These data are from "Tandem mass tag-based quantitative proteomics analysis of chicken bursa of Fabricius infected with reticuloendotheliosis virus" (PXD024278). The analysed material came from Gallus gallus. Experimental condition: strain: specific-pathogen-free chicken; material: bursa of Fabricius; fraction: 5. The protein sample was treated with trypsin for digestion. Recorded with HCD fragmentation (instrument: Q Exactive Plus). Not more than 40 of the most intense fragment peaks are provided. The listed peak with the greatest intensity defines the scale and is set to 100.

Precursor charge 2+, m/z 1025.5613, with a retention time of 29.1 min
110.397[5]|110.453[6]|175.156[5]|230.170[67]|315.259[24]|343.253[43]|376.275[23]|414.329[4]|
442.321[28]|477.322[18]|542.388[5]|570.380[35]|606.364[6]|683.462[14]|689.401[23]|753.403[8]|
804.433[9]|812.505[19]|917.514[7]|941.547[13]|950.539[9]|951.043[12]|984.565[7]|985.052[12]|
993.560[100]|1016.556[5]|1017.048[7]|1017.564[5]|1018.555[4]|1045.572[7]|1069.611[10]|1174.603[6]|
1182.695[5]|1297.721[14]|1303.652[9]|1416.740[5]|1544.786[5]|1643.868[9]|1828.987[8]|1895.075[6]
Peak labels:
993.560 precursor-64^2
230.170 tag ion
343.253 b1
570.380 b3
442.321 b2
315.259 a1
689.401 y4-64
376.275 y1
812.505 b5
477.322 y2
1297.721 b9
683.462 b4
941.547 b6
1069.611 b7
1303.652 y9-64
804.433 y5-64
1643.868 y12-64
753.403 y4
917.514 y6-64
1045.572 y7-64
1017.048 precursor-17^2
606.364 y3
1182.695 b8
1544.786 y11-64
1416.740 y10-64
542.388 a3
1016.556 precursor-18^2
414.329 a2
Best hit: (tmt)-IVQLEEQLDM(ox)ETK(tmt), probability 0.99
Mods: a TMT 6/10/11-plex tag on the N-terminus, oxidation on M10 and a TMT 6/10/11-plex tag on K13 | Molecular formula: C83[13C]8H154N18[15N]2O30S | Mass error: +0.5 ppm | Explained intensity: 86% | Bonds covered: 12 of 12 | Taxon: Gallus gallus